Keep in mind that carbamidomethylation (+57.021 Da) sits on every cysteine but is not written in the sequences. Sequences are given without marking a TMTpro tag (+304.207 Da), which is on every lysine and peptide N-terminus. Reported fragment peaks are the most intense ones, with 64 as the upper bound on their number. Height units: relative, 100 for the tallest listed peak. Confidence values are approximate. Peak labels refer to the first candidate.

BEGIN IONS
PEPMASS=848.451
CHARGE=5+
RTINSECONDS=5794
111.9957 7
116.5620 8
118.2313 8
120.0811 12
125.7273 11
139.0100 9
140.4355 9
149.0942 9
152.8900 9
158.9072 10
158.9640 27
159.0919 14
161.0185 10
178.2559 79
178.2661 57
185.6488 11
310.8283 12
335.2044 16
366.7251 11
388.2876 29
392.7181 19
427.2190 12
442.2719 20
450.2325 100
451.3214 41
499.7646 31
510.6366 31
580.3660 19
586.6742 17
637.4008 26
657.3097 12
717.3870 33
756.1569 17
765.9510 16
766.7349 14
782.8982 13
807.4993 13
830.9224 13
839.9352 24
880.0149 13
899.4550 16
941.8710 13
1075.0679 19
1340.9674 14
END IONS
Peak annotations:
y1 451.3214
y2 637.4008
y4 807.4993
b1 442.2719
b3^2 335.2044
b4^2 392.7181
b5 899.4550
b5^2 450.2325
b6^2 499.7646
b8^3 510.6366
b10^3 586.6742
b13^2 1075.0679
y12-17^2 830.9224
F immonium 120.0811
W immonium 159.0919
ID: HLNDDVVKIDFEDVIAEPEGTHSFDGIWK [high]
PTMs: only the fixed ones
Elemental formula: C174[13C]21H296N40[15N]6O58
Monoisotopic mass: 4237.2153 Da
Explained intensity: 43%
Protein's organism: Mus musculus
Precursor neutral mass: 4237.219 Da
Residues whose order the peaks leave open: L2-N3, V7-K8, I9-D10, F11-D13, V14-D25, G26-I27

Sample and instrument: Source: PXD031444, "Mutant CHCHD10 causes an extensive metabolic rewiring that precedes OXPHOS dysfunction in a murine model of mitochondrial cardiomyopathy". The sample is from Mus musculus. Conditions of this sample: material: heart. The enzyme used for digestion was trypsin. Instrument and fragmentation method: Orbitrap Fusion Lumos, HCD.